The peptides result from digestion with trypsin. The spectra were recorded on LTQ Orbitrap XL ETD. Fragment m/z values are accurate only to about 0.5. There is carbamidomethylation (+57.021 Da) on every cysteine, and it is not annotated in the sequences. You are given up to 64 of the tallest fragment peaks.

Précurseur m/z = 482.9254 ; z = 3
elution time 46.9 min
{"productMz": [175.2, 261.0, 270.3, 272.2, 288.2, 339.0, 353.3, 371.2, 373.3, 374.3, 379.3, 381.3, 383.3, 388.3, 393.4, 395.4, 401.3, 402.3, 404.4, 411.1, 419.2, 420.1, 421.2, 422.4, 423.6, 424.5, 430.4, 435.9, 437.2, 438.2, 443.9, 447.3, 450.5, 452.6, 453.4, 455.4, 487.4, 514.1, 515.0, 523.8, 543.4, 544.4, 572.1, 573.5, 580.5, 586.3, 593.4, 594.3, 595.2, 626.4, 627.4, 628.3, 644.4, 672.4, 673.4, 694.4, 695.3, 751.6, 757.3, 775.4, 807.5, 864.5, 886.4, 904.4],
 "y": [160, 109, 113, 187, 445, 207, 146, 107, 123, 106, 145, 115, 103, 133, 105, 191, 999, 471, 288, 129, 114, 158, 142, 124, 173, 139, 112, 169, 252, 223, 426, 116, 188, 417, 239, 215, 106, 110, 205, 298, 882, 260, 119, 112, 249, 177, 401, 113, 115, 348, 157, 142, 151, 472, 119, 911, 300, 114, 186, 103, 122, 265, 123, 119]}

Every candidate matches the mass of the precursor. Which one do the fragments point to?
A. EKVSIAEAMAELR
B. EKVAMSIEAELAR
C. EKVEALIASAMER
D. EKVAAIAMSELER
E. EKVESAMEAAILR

EKVESAMEAAILR, choice E. b and y ion matches: 8 for A, 4 for B, 4 for C, 3 for D and 17 for E.

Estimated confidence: 99%
Annotated peaks: 175.2 = y1, 288.2 = y2, 383.3 = y3-18, 388.3 = b7^2, 401.3 = y3, 443.9 = b8-18^2, 452.6 = b8^2, 523.8 = b10^2, 543.4 = y5, 544.4 = y5 13C, 580.5 = b11^2, 644.4 = b6, 672.4 = y6, 673.4 = y6 13C, 775.4 = b7, 904.4 = b8